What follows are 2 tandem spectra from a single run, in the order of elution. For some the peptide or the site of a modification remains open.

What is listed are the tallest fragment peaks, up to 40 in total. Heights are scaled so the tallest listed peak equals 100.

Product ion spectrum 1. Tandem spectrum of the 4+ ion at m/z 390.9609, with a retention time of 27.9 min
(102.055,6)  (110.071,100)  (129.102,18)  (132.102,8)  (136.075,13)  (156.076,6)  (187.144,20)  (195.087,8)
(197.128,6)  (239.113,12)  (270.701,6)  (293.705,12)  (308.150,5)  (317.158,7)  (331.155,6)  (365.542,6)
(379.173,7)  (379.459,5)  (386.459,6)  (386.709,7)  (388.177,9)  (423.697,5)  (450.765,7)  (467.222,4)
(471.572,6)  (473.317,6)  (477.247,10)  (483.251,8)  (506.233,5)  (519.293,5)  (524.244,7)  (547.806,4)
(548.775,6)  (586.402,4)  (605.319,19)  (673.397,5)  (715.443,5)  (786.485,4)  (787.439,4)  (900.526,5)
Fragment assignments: nothing assigned
First choice: no peptide assigned

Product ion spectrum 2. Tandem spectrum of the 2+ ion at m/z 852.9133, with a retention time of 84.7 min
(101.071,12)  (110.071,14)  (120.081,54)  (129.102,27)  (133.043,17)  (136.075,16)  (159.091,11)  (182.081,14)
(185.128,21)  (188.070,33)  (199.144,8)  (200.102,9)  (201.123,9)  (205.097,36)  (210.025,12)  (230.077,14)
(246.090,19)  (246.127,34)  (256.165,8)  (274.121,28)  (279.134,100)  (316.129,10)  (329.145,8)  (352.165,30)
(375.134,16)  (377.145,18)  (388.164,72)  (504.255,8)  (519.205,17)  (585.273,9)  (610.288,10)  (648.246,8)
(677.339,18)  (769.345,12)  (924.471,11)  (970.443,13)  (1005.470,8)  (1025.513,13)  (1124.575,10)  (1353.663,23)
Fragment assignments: {"y1": 205.097, "y2": 352.165, "b2": 185.128, "b3": 256.165, "b9": 924.471, "b10": 1025.513, "b13": 1353.663, "b13^2+": 677.339, "b10-18^2+": 504.255, "VND internal": 329.145, "NDF internal": 377.145, "immonium Q": 101.071, "immonium F": 120.081, "immonium W": 159.091}
First choice: IAAQGPKEETVNDFW (prob. 99%)
PTMs: none | Elemental formula: C77H113N19O25 | Error: -2.0 ppm | Bond coverage: 6 of 14 | Source protein: Receptor-type tyrosine-protein phosphatase alpha (PTPRA, P18433) | Protein positions: 311-325

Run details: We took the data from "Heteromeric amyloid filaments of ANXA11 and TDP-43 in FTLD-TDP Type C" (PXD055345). Organism of origin: Homo sapiens. Sarkosyl-insoluble filaments were extracted from cortex of individuals with FTLD-TDP Type C and analysed by chymotryptic peptide mass spectrometry. The aim was to identify the proteins that make up the filaments, including ANXA11 together with TDP-43. Runs are STAGE-tip peptide fractions from two individuals. Sample details: material: prefrontal cortex, sarkosyl-insoluble filament extract; clinical group: FTLD-TDP type C; extract: sarkosyl-insoluble, chymotrypsin digest; fraction: 2. Protein digestion was performed with chymotrypsin. Instrument and fragmentation method: Q Exactive Plus, HCD.